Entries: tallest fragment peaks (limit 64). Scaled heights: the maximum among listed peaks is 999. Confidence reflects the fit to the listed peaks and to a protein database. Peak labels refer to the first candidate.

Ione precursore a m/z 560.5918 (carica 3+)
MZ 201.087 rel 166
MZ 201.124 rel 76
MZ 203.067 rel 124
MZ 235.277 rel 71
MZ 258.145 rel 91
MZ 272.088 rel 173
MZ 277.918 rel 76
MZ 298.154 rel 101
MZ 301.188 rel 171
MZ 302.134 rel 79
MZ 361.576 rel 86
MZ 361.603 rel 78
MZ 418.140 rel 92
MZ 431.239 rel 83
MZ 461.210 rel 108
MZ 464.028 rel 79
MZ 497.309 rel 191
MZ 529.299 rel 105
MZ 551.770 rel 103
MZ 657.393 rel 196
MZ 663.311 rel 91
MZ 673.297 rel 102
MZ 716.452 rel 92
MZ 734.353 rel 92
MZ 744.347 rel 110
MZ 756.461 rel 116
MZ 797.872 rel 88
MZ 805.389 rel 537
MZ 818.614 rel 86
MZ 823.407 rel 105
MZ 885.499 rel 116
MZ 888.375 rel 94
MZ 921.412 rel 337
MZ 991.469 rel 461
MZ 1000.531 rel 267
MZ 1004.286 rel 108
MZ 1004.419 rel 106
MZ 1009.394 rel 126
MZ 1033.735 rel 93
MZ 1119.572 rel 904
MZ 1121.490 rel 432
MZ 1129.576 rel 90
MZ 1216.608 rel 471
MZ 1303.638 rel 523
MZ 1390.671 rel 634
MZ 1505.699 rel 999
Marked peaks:
1505.699: y14
1390.671: y13
1303.638: y12
1216.608: y11
1000.531: y9
657.393: y6
272.088: b3-H2O
301.188: y3
203.067: int(SD)
756.461: y7
885.499: y8
744.347: y14-H2O^2+
529.299: y5
1129.576: y10
Sequence: SSDSSSEDEVKVEGPK - very strong, 99%
Modifications: none | Molecular formula: C67H110N18O32 | Calculated mass: 1678.7534 Da | Mass error: +0.1 ppm | Intensity explained: 43% | Protein match: Nucleoporin NUP2 (NUP2, P32499) | Location: 160-175 | Observed mass: 1678.754 Da | Order taken from the database: V12-E13, G14-K16

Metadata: The sample was obtained from Saccharomyces cerevisiae. Experimental condition: material: affinity pull-down eluate. Proteins were cut into peptides with trypsin. MS instrument: Orbitrap Fusion Lumos. These are deconvoluted peaks, so an ion of higher charge, the precursor included, can appear at its 1+ m/z.